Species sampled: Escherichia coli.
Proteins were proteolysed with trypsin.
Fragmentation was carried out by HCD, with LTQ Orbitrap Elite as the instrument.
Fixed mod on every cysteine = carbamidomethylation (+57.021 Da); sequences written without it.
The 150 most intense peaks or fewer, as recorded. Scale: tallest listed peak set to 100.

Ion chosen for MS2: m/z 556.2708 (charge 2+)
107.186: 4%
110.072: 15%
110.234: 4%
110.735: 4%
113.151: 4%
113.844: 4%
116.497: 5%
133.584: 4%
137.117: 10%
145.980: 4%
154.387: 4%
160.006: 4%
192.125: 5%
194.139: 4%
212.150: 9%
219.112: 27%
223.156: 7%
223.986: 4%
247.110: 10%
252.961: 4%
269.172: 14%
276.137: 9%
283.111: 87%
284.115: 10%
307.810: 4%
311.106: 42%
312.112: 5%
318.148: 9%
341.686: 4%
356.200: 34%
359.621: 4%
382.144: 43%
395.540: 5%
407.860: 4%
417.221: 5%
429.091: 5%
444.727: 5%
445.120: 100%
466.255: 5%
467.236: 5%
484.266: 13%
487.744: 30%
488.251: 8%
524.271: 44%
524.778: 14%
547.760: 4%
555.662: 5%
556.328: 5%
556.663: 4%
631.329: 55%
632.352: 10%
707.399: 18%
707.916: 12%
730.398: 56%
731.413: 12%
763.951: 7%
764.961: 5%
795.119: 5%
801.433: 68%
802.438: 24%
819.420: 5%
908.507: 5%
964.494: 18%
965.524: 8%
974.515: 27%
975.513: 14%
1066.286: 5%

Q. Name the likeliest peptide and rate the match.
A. M[Oxidation]YAVFQSGGK[Label:13C(6)15N(2)] (0.99)

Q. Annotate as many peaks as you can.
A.
m/z 137.117: y1-18
m/z 194.139: y2-18
m/z 212.150: y2
m/z 247.110: b2-64
m/z 269.172: y3
m/z 276.137: internal-FQ
m/z 283.111: a2
m/z 284.115: a2 iso1
m/z 311.106: b2
m/z 312.112: b2 iso1
m/z 356.200: y4
m/z 382.144: b3
m/z 466.255: y5-18
m/z 467.236: y5-17
m/z 484.266: y5
m/z 524.271: parent-64^2
m/z 547.760: parent-17^2
m/z 631.329: y6
m/z 730.398: y7
m/z 801.433: y8
m/z 802.438: y8 iso1
m/z 964.494: y9

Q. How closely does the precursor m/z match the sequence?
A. Computed m/z 556.2702, giving +1.0 ppm error.

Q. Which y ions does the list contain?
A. y2, y3, y4, y5, y6, y7, y8 and y9.

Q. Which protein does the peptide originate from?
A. Large ribosomal subunit protein bL21 (rplU, P0AG49), residues 1 to 10.

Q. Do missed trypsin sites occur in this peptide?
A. None present.